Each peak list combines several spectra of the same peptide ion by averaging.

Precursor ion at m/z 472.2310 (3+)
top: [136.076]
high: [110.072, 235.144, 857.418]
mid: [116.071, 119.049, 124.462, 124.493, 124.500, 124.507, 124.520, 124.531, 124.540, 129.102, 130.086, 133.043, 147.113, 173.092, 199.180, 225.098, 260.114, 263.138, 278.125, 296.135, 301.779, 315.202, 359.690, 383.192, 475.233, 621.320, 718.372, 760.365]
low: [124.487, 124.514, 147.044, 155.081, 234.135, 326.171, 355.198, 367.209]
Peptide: YVASHPGEVC(cam)PAK (prob. 0.99)
Mods: carbamidomethylation on C10 | Molecular formula: C62H95N17O19S | Calculated monoisotopic mass: 1413.6711 Da | Intensity explained: 70% | Cleavages seen: 6 of 12 | Organism: Escherichia coli
Explained peaks:
110.072: H immonium
129.102: y1-H2O+
130.086: y1-NH3+
133.043: C(cam) immonium
136.076: Y immonium
147.113: y1+
155.081: int PG
225.098: int SH
235.144: a2+
263.138: b2+
278.125: int ASH-H2O
296.135: int ASH
315.202: y3+
383.192: int PGEV
475.233: y4+
760.365: y7+
857.418: y8+

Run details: The sample was sourced from Escherichia coli. Spectra were acquired by HCD fragmentation.